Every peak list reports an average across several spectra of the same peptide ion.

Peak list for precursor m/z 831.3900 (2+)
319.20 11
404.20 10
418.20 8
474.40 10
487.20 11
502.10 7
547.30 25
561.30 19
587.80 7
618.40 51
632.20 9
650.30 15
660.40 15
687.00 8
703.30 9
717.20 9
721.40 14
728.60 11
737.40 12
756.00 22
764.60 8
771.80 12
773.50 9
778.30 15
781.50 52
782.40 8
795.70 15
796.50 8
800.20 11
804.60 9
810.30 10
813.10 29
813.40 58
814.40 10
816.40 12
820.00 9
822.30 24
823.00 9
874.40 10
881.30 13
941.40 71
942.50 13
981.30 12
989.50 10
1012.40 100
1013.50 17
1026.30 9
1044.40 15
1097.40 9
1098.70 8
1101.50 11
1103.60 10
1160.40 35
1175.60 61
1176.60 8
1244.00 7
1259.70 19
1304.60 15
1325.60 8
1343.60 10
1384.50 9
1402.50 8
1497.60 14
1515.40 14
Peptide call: LDEEYAC(cam)YGSTILK
Confidence in the match: confident
Other possibilities: nothing close
Modifications: carbamidomethylation on C7
Molecular formula: C73H112N16O26S
Theoretical neutral mass: 1660.7654 Da
Explained intensity: 56%
Backbone bonds with an ion: 9 of 13
Taxon: Schizosaccharomyces pombe
Fragment assignments: 474.40 y4, 487.20 b4, 561.30 y5, 618.40 y6, 632.20 b5-H2O, 650.30 b5, 703.30 b6-H2O, 721.40 b6, 781.50 y7, 782.40 y7 13C, 822.30 precursor-H2O++, 881.30 b7, 941.40 y8, 942.50 y8 13C, 1012.40 y9, 1013.50 y9 13C, 1026.30 b8-H2O, 1044.40 b8, 1101.50 b9, 1160.40 a10, 1175.60 y10, 1176.60 y10 13C, 1304.60 y11, 1384.50 b12-H2O, 1402.50 b12, 1497.60 b13-H2O

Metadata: The biological source of the sample is Schizosaccharomyces pombe. The fragments were produced by CID. Fragment m/z values are accurate only to about 0.5.